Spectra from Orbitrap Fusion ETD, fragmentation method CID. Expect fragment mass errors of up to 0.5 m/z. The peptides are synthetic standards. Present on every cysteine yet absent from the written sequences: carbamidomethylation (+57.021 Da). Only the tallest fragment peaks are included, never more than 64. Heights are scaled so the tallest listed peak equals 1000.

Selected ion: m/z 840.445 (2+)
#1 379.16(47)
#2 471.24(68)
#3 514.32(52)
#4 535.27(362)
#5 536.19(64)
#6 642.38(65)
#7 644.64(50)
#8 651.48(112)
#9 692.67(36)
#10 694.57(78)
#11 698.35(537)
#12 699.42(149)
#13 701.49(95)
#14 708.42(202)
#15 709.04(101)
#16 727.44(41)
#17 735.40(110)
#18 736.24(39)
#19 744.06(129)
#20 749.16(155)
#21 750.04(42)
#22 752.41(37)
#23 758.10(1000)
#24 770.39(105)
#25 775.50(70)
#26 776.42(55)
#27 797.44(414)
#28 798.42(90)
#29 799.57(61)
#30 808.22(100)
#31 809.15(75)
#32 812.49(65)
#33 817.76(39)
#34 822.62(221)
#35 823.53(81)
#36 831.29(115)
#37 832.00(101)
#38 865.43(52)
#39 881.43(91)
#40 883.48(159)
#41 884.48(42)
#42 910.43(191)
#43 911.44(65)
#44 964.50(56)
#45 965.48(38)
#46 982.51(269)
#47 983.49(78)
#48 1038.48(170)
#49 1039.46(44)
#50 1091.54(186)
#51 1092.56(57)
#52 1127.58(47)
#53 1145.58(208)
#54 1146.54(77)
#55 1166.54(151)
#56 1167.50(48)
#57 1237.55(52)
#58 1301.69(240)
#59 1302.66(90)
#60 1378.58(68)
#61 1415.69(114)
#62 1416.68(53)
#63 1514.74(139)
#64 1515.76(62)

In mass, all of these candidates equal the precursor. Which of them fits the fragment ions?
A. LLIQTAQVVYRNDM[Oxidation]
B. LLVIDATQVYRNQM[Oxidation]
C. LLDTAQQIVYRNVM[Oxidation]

LLDTAQQIVYRNVM[Oxidation] (C). Matched fragment ions of the b and y series: 3 for A, 3 for B and 21 for C.

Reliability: 99%
Peak annotations: 379.16 is y3 +NVM[Oxidation]; 535.27 is y4 +R; 698.35 is y5 +Y; 797.44 is y6 +V; 910.43 is y7 +I; 1038.48 is y8 +Q; 1166.54 is y9 +Q; 1237.55 is y10 +A; 727.44 is y12++ +DT; 514.32 is b5; 642.38 is b6 +Q; 770.39 is b7 +Q; 883.48 is b8 +I; 982.51 is b9 +V; 1145.58 is b10 +Y; 1301.69 is b11 +R; 651.48 is b11++; 1415.69 is b12 +N; 708.42 is b12++; 1514.74 is b13 +V; 758.10 is b13++; 752.41 is b7-H2O; 865.43 is b8-H2O; 964.50 is b9-H2O; 1127.58 is b10-H2O; 831.29 is p-H2O++; 536.19 is y4 isotope; 699.42 is y5 isotope; 798.42 is y6 isotope; 884.48 is b8 isotope; 911.44 is y7 isotope; 983.49 is b9 isotope; 1039.46 is y8 isotope; 1146.54 is b10 isotope; 1167.50 is y9 isotope; 1302.66 is b11 isotope; 1416.68 is b12 isotope; 1515.76 is b13 isotope